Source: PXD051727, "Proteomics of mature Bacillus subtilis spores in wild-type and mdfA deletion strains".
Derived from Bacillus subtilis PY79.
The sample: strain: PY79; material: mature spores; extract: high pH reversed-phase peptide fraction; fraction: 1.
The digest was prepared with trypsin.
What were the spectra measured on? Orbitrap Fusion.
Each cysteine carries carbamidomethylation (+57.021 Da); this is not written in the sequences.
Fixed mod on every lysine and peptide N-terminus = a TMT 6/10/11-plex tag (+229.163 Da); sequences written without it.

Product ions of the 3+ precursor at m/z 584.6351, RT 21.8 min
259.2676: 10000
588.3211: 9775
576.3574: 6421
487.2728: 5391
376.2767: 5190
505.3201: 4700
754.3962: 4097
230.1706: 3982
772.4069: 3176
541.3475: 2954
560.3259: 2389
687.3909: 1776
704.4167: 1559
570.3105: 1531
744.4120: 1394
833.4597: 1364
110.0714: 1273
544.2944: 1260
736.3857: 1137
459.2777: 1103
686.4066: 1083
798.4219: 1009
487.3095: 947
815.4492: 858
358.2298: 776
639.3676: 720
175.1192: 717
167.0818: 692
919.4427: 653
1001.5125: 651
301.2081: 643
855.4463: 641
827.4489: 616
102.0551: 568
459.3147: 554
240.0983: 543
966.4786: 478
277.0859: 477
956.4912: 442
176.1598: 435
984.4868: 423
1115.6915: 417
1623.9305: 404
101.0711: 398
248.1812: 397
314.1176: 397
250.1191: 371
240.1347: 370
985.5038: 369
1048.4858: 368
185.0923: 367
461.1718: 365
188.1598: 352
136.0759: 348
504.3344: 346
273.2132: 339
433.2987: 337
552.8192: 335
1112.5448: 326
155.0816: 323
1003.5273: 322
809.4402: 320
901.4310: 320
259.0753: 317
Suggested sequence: AGETPSM(+15.99)EQAEK [near certain, 99%]
Theoretical neutral mass: 1750.8813 Da
Share of listed intensity explained: 70%
Backbone bonds with an ion: 10 of 11
Measured neutral mass: 1750.883 Da
Order not fixed by the main ion series: P5-S6
Fragment assignments:
588.3211	b4
576.3574	y3
487.2728	b3
376.2767	y1
505.3201	y2
754.3962	b6-H2O
230.1706	intact tag
772.4069	b6
560.3259	a4
687.3909	y4-NH3
704.4167	y4
570.3105	b4-H2O
744.4120	a6
833.4597	y5
459.2777	a3
686.4066	y4-H2O
487.3095	y2-H2O
815.4492	y5-H2O
358.2298	b2
167.0818	int. PS-H2O
919.4427	b7
301.2081	b1
855.4463	b7-CH4SO
102.0551	E immonium
277.0859	int. M(+15.99)E
984.4868	b8-CH4SO
101.0711	Q immonium
1048.4858	b8
185.0923	int. PS
461.1718	int. PSM(+15.99)E
273.2132	a1
1112.5448	b9-CH4SO
1003.5273	y7-CH4SO
901.4310	b7-H2O
259.0753	int. M(+15.99)E-H2O